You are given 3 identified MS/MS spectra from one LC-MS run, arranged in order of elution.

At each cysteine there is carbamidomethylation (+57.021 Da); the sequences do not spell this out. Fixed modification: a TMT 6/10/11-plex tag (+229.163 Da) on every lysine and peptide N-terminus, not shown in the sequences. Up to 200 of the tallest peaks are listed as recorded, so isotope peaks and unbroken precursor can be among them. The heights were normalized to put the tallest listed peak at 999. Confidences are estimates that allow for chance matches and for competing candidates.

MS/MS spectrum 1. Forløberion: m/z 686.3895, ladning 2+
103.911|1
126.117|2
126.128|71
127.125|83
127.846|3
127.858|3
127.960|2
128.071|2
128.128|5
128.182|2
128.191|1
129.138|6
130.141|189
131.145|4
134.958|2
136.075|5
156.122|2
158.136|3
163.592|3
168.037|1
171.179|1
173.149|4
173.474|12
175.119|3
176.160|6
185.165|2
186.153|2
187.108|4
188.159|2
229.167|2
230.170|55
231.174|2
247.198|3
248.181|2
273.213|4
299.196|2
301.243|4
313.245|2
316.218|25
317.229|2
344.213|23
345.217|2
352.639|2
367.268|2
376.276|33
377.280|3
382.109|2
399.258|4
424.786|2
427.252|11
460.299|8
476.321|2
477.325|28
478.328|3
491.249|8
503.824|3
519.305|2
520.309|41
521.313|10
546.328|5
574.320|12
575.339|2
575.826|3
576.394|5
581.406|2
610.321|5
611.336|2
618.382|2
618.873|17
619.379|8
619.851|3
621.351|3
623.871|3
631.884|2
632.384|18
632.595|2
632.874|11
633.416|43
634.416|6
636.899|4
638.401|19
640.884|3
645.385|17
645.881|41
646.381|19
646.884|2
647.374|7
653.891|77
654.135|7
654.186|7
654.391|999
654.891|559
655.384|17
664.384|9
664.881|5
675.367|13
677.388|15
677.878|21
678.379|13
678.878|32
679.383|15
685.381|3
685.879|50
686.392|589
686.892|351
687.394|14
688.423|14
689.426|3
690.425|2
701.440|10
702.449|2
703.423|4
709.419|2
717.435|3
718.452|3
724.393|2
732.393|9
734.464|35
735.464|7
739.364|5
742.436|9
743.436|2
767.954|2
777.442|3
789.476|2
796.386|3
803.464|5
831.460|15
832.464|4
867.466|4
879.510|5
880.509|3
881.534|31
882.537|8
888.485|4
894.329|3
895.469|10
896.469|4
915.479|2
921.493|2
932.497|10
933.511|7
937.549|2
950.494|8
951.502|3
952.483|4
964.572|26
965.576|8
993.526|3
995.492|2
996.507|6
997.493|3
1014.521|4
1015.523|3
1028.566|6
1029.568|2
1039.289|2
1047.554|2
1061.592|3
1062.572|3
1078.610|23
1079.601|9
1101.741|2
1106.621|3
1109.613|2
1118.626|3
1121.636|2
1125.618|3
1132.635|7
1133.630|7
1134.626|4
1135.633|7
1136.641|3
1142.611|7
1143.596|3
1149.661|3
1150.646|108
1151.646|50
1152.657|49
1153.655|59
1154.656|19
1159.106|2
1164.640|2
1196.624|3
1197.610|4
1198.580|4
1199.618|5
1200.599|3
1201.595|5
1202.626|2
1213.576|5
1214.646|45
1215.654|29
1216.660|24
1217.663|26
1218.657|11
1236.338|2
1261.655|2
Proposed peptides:
1. NM(+15.99)FTGVTK (probable)
Interpreted peaks:
126.117 tag reporter
126.128 tag reporter
127.125 tag reporter
128.128 tag reporter
129.138 tag reporter
130.141 tag reporter
131.145 tag reporter
230.170 whole tag
231.174 whole tag isotope
316.218 a1
344.213 b1
345.217 b1 isotope
376.276 y1
377.280 y1 isotope
427.252 b2-CH4SO
460.299 y2-NH3
477.325 y2
478.328 y2 isotope
491.249 b2
574.320 b3-CH4SO
576.394 y3
610.321 a3
633.416 y4
634.416 y4 isotope
654.391 precursor-CH4SO 2+
654.891 precursor-CH4SO 2+ isotope
675.367 b4-CH4SO
677.388 precursor-H2O 2+
677.878 precursor-NH3 2+
678.379 precursor-NH3 2+ isotope
686.392 precursor 2+
686.892 precursor 2+ isotope
687.394 precursor 2+ 2nd isotope
717.435 y5-NH3
732.393 b5-CH4SO
734.464 y5
735.464 y5 isotope
739.364 b4
796.386 b5
831.460 b6-CH4SO
832.464 b6-CH4SO isotope
881.534 y6
882.537 y6 isotope
964.572 y7-CH4SO
965.576 y7-CH4SO isotope
996.507 b7
1028.566 y7
1029.568 y7 isotope

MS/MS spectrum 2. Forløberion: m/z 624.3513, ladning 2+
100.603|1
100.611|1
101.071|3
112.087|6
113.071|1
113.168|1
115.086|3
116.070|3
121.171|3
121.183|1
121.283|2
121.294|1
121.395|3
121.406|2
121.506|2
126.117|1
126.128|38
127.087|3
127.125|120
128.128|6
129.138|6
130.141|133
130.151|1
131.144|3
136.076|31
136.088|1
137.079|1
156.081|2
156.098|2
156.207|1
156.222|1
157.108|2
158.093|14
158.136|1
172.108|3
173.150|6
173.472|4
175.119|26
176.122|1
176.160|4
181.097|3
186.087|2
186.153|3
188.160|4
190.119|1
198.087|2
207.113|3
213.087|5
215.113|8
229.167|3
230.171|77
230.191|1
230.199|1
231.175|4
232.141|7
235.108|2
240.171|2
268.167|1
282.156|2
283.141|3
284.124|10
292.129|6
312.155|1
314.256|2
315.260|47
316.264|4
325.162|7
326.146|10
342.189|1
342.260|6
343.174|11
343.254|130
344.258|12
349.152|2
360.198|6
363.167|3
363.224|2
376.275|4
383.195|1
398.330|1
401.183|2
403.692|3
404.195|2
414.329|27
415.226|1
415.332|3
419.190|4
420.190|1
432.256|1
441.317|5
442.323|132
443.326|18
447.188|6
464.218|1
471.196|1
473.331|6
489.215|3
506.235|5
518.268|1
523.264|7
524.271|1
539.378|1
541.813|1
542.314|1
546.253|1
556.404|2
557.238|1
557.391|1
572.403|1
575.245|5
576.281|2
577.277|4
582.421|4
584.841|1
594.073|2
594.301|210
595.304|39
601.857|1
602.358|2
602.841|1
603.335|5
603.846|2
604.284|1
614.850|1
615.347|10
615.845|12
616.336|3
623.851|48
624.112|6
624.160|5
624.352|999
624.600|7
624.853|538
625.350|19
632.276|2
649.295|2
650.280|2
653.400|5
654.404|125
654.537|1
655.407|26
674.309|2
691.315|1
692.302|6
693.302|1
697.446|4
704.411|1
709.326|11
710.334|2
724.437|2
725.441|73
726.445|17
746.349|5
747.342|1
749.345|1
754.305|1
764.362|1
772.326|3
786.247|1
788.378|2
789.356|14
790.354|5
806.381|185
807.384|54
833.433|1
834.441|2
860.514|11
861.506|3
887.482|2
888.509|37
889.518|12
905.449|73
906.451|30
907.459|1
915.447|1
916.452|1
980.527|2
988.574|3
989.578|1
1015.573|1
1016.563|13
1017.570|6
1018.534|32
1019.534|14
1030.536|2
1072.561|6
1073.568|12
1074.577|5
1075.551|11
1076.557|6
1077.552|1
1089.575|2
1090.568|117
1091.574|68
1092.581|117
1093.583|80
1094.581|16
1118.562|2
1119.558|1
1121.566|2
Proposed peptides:
1. LVPDAYQGR (secure)
Interpreted peaks:
101.071 imm Q
112.087 imm R-NH3
126.117 tag reporter
126.128 tag reporter
127.125 tag reporter
128.128 tag reporter
129.138 tag reporter
130.141 tag reporter
131.144 tag reporter
136.076 imm Y
137.079 imm Y isotope
157.108 y1-H2O
158.093 y1-NH3
175.119 y1
176.122 y1 isotope
186.087 QG internal
207.113 AY-CO internal
213.087 PD internal
215.113 y2-NH3
230.171 whole tag
231.175 whole tag isotope
232.141 y2
235.108 AY internal
284.124 PDA internal
292.129 YQ internal
312.155 VPD internal
315.260 a1
316.264 a1 isotope
342.189 y3-H2O
343.174 y3-NH3
343.254 b1
344.258 b1 isotope
349.152 YQG internal
360.198 y3
363.167 AYQ internal
383.195 VPDA internal
403.692 y7 2+
404.195 y7 2+ isotope
414.329 a2
415.332 a2 isotope
420.190 AYQG internal
442.323 b2
443.326 b2 isotope
447.188 PDAY internal
506.235 y4-NH3
523.264 y4
524.271 y4 isotope
539.378 b3
575.245 PDAYQ internal
577.277 y5-NH3
594.301 y5
595.304 y5 isotope
615.347 precursor-H2O 2+
615.845 precursor-NH3 2+
624.352 precursor 2+
624.853 precursor 2+ isotope
625.350 precursor 2+ 2nd isotope
654.404 b4
655.407 b4 isotope
691.315 y6-H2O
692.302 y6-NH3
693.302 y6-NH3 isotope
697.446 a5
709.326 y6
710.334 y6 isotope
725.441 b5
726.445 b5 isotope
788.378 y7-H2O
789.356 y7-NH3
790.354 y7-NH3 isotope
806.381 y7
807.384 y7 isotope
860.514 a6
888.509 b6
889.518 b6 isotope
905.449 y8
906.451 y8 isotope
907.459 y8 2nd isotope
988.574 a7
989.578 a7 isotope
1016.563 b7
1017.570 b7 isotope

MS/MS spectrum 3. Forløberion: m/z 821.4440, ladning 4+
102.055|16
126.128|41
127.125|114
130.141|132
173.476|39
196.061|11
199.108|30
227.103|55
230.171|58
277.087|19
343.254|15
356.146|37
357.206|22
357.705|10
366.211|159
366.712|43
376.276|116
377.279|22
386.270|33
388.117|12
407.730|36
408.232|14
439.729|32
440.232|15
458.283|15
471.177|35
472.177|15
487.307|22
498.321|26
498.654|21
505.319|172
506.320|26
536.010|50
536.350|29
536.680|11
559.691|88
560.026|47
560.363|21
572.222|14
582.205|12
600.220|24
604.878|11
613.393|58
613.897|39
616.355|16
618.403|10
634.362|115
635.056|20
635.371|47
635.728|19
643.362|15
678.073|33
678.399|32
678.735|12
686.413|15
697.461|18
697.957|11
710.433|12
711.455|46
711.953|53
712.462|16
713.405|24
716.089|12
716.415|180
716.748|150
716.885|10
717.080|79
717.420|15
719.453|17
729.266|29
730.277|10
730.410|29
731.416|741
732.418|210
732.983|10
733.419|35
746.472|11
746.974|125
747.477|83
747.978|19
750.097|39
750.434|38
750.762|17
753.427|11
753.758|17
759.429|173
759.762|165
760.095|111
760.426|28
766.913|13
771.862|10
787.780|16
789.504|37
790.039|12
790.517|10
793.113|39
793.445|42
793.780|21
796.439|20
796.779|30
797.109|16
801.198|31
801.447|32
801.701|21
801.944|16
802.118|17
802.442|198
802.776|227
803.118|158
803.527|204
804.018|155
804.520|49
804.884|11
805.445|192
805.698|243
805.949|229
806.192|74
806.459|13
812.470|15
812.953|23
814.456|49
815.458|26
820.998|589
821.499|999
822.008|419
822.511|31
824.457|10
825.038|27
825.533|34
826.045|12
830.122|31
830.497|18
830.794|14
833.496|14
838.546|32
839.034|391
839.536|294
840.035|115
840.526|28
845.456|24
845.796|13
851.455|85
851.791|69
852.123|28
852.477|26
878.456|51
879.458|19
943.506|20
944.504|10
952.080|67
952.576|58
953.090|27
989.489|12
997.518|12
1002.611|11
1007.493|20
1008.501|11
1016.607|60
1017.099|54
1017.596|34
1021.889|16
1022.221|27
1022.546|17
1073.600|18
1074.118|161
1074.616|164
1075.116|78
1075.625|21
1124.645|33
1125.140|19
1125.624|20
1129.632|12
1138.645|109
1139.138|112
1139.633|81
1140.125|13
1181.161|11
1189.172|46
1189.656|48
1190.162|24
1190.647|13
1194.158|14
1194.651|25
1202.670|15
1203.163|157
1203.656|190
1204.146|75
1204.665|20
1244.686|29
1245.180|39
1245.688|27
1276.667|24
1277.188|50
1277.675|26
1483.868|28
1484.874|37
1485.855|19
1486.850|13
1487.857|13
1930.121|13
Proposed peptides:
1. RPGAVSAKPVALAPEEDEEM(+15.99)PEEK (secure)
Interpreted peaks:
102.055 imm E
126.128 tag reporter
127.125 tag reporter
130.141 tag reporter
199.108 PE-CO internal
227.103 PE internal
230.171 whole tag
277.087 EM(+15.99) internal
356.146 PEE internal
357.206 y4-H2O 2+
357.705 y4-H2O 2+ isotope
366.211 y4 2+
366.712 y4 2+ isotope
376.276 y1
377.279 y1 isotope
386.270 b1
407.730 y5-CH4SO 2+
408.232 y5-CH4SO 2+ isotope
439.729 y5 2+
440.232 y5 2+ isotope
471.177 PEED internal
472.177 PEED internal isotope
487.307 y2-H2O
498.321 b11 3+
498.654 b11 3+ isotope
505.319 y2
506.320 y2 isotope
536.010 b12 3+
536.350 b12 3+ isotope
536.680 b12 3+ 2nd isotope
559.691 b13 3+
560.026 b13 3+ isotope
560.363 b13 3+ 2nd isotope
600.220 PEEDE internal
604.878 b8-NH3 2+
613.393 b8 2+
613.897 b8 2+ isotope
616.355 y3-H2O
634.362 y3
635.056 b15 3+
635.371 y3 isotope
678.073 b16 3+
711.455 b10 2+
711.953 b10 2+ isotope
712.462 b10 2+ 2nd isotope
713.405 y4-H2O
716.415 b17 3+
716.748 b17 3+ isotope
717.080 b17 3+ 2nd isotope
717.420 b17 3+ 3rd isotope
731.416 y4
732.418 y4 isotope
733.419 y4 2nd isotope
746.974 b11 2+
747.477 b11 2+ isotope
747.978 b11 2+ 2nd isotope
759.429 b18 3+
759.762 b18 3+ isotope
760.095 b18 3+ 2nd isotope
760.426 b18 3+ 3rd isotope
802.442 b19 3+
802.776 b19 3+ isotope
803.118 b19 3+ 2nd isotope
805.445 precursor-CH4SO 4+
805.698 precursor-CH4SO 4+ isotope
805.949 precursor-CH4SO 4+ 2nd isotope
814.456 y5-CH4SO
815.458 y5-CH4SO isotope
839.034 b13 2+
839.536 b13 2+ isotope
840.035 b13 2+ 2nd isotope
851.455 b20 3+
851.791 b20 3+ isotope
852.123 b20 3+ 2nd isotope
878.456 y5
879.458 y5 isotope
952.080 b15 2+
952.576 b15 2+ isotope
989.489 y6-H2O
1007.493 y6
1008.501 y6 isotope
1016.607 b16 2+
1074.118 b17 2+
1074.616 b17 2+ isotope
1075.116 b17 2+ 2nd isotope
1075.625 b17 2+ 3rd isotope
1129.632 b18-H2O 2+
1138.645 b18 2+
1139.138 b18 2+ isotope
1139.633 b18 2+ 2nd isotope
1140.125 b18 2+ 3rd isotope
1194.158 b19-H2O 2+
1194.651 b19-NH3 2+
1203.163 b19 2+
1203.656 b19 2+ isotope
1276.667 b20 2+

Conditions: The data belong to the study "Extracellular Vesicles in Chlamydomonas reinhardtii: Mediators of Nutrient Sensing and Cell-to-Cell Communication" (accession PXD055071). Species: Chlamydomonas reinhardtii. The study examines extracellular vesicles released by the green microalga Chlamydomonas reinhardtii at different growth stages and under nitrogen depletion. EV proteomes were compared across logarithmic growth, nitrogen depletion and plateau (stationary) stage cultures, each in triplicate. Experimental condition: material: extracellular vesicles from culture medium. The enzyme used for digestion was trypsin. The fragmentation method was HCD, and the measurements were made on Orbitrap Fusion.